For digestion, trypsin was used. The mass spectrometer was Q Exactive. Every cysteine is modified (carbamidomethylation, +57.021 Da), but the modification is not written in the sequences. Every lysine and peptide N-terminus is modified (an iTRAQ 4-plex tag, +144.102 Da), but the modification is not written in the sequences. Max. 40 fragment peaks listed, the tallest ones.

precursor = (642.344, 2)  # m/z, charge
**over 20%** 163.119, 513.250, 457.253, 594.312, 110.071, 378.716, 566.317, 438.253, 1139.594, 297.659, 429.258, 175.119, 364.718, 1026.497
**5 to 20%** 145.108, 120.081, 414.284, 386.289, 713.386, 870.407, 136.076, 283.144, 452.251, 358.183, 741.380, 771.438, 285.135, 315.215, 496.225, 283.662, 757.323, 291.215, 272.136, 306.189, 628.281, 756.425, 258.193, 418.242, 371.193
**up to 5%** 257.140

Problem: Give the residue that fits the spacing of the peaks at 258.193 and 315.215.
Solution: The observed gap, 57.022, agrees with the residue mass of glycine (G), 57.021.

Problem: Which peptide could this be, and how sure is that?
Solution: LGVIEDHSNR (0.99)

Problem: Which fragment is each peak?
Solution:
175.119	y(1)+ +R
513.250	y(4)+ +HSN
628.281	y(5)+ +D
757.323	y(6)+ +E
870.407	y(7)+ +I
1026.497	y(9)+ +GV
258.193	b(1)+ +L
315.215	b(2)+ +G
414.284	b(3)+ +V
771.438	b(6)+ +IED
272.136	y(2)-NH3+
358.183	y(3)-H2O+
496.225	y(4)-NH3+
386.289	a(3)+
110.071	H immonium
145.108	whole tag